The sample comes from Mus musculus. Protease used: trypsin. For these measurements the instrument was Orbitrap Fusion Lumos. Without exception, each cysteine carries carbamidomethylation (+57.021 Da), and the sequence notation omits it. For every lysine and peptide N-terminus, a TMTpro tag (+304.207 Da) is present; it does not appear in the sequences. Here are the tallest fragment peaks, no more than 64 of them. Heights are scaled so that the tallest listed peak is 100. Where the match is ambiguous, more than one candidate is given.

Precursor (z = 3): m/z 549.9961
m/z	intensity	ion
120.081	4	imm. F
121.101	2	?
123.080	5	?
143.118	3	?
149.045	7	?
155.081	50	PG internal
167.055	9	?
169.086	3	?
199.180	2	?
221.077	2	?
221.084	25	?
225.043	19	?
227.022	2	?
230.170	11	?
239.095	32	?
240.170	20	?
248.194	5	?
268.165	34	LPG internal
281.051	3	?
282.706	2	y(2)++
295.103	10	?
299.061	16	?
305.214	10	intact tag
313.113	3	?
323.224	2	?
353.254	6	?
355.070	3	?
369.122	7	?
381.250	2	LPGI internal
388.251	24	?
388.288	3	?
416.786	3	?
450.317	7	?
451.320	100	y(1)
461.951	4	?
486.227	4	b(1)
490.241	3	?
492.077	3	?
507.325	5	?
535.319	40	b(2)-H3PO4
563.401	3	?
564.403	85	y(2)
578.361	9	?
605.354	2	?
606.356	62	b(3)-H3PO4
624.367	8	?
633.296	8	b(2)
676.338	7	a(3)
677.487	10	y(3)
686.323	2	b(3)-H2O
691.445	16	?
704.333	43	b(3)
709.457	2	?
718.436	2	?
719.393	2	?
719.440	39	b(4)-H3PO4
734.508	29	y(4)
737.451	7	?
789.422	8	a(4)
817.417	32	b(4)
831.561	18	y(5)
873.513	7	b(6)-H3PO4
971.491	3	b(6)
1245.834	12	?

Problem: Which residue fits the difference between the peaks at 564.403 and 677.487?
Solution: Peak-to-peak difference 113.084; matches leucine or isoleucine (L/I), residue mass 113.084.

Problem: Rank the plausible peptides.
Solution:
#1 T(ph)FALPGIIK (prob. 99%)

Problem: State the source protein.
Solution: F-BAR domain only protein 2 (Fcho2, Q3UQN2), residues 289 to 297.

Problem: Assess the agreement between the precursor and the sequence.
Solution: Theoretical m/z 549.9959; mass error +0.4 ppm.

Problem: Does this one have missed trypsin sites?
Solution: Zero.